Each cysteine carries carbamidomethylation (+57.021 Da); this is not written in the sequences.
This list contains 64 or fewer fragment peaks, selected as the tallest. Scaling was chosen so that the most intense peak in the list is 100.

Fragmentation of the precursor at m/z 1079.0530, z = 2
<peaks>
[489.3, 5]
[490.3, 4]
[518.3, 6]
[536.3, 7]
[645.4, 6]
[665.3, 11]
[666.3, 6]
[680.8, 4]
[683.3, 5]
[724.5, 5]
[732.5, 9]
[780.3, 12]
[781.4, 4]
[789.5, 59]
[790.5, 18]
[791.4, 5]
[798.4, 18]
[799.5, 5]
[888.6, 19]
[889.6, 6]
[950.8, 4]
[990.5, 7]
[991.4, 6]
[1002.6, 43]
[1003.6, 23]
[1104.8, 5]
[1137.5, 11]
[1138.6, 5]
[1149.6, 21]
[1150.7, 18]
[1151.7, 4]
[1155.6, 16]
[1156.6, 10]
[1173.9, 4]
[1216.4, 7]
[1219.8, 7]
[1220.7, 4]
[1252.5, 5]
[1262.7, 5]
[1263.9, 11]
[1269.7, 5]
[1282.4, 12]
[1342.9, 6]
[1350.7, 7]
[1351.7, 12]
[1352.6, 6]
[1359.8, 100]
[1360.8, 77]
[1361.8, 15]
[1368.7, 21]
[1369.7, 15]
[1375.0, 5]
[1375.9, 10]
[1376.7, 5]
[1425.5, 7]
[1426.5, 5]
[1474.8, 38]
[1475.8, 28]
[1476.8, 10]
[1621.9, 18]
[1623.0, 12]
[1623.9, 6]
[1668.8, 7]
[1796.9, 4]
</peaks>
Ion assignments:
y4	489.3
b5-H2O	518.3
b5	536.3
y6	645.4
b6-H2O	665.3
b6	683.3
y7	732.5
b7-H2O	780.3
b7-H2O iso1	781.4
y8	789.5
y8 iso1	790.5
b7	798.4
b7 iso1	799.5
y9	888.6
y9 iso1	889.6
b9-H2O	990.5
b9-H2O iso1	991.4
y10	1002.6
y10 iso1	1003.6
b10-H2O	1137.5
b10-H2O iso1	1138.6
y11	1149.6
y11 iso1	1150.7
b10	1155.6
b10 iso1	1156.6
b11-NH3	1252.5
y12	1262.7
b11	1269.7
y13-NH3	1342.9
b12-H2O	1350.7
b12-NH3	1351.7
b12-NH3 iso1	1352.6
y13	1359.8
y13 iso1	1360.8
b12	1368.7
b12 iso1	1369.7
y14	1474.8
y14 iso1	1475.8
y15	1621.9
y15 iso1	1623.0
b16	1668.8
b17	1796.9
Peptide: GTVDYFDPLFNVGSGVQTIK - 0.99
Monoisotopic mass: 2156.0790 Da
Precursor error: +5.8 ppm
Share of listed intensity explained: 83%
Bond coverage: 12 of 19
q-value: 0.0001
Protein match: peptidylprolyl isomerase (B9G79_00070, A0A1Z3N3M0)
Position in protein: 230-249
Observed mass: 2156.091 Da
Order taken from the database: G1-Y5, G15-V16, T18-K20

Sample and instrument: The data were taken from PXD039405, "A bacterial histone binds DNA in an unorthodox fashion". Sample conditions: organism: Bdellovibrio bacteriovorus; material: cells; extract: sucrose gradient top fraction (soluble cytosolic proteins); method: LTQ Orbitrap Velos, CID, 120 min stepped gradient. Protein digestion was performed with trypsin. The experiment used CID for fragmentation. Low-resolution MS/MS; allow 0.5 m/z on fragment masses.